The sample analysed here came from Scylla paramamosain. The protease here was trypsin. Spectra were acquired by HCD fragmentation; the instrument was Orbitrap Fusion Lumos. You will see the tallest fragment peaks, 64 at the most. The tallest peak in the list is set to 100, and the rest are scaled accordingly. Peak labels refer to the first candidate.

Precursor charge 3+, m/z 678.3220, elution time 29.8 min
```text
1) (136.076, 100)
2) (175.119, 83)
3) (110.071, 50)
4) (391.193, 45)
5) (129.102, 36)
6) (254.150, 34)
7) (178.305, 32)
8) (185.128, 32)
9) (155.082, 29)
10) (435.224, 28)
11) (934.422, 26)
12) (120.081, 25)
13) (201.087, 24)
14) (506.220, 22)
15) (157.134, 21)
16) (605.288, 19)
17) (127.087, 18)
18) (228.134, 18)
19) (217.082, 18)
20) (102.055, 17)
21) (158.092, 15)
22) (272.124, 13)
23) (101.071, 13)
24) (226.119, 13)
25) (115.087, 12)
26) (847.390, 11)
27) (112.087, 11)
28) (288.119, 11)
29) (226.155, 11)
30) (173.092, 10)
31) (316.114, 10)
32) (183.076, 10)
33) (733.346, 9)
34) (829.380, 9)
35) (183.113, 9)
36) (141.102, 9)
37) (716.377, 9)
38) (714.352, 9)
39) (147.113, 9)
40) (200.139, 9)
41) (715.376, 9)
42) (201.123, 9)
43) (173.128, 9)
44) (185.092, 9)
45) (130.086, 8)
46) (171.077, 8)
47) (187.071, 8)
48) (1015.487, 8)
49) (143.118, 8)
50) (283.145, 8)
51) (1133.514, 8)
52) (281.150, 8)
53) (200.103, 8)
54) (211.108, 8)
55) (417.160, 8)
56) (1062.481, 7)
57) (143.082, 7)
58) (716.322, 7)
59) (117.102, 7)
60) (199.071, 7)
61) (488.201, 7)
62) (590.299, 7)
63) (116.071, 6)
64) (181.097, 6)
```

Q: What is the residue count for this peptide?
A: Length: 19 residues.

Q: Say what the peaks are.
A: 101.071 = immonium Q, 102.055 = immonium E, 112.087 = immonium R-NH3, 157.134 = a2, 158.092 = y1-NH3, 175.119 = y1, 185.128 = b2, 272.124 = AEA internal, 288.119 = TDA internal, 316.114 = DAE internal, 391.193 = y3, 417.160 = TDAE internal, 506.220 = y4, 605.288 = y5, 716.322 = y6-NH3, 733.346 = y6, 829.380 = y7-H2O, 847.390 = y7, 934.422 = y8, 1062.481 = y9, 1133.514 = y10

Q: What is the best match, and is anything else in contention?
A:
  IAVTDAEAEAQSNQVDSER, 0.99